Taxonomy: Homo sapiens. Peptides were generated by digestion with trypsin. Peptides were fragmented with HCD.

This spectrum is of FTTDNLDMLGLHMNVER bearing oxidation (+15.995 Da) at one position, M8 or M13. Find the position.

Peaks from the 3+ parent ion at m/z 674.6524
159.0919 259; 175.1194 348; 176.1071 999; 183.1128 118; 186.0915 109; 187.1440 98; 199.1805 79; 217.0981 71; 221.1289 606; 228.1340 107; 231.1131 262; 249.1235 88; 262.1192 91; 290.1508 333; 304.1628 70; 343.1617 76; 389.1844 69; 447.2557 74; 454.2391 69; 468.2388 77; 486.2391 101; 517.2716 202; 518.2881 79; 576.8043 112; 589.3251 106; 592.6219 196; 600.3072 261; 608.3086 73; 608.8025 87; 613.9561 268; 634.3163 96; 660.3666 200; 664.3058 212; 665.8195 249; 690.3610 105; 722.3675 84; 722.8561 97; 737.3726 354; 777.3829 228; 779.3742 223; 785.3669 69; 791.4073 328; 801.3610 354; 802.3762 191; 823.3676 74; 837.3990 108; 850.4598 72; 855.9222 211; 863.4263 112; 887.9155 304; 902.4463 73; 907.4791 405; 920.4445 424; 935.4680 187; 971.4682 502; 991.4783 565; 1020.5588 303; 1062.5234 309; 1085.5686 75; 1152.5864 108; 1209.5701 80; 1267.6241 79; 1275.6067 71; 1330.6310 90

A fit to y8^2+ at 486.2391, y5 at 664.3058 and y8 at 971.4682 is obtained with M13 and not with M8. Modification site M13, peptide FTTDNLDMLGLHM(+15.99)NVER.

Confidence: firm
Annotated peaks:
- y1, 175.1194
- a2, 221.1289
- b2-18, 231.1131
- b2, 249.1235
- y2, 304.1628
- int DNL, 343.1617
- y8-64^2+, 454.2391
- y8^2+, 486.2391
- y4, 517.2716
- y5-64, 600.3072
- y10^2+, 608.3086
- y5, 664.3058
- y11^2+, 665.8195
- y12-64^2+, 690.3610
- y12^2+, 722.3675
- y6-64, 737.3726
- y13^2+, 779.3742
- y6, 801.3610
- y8-64, 907.4791
- y8, 971.4682
- y9-64, 1020.5588
- y11, 1330.6310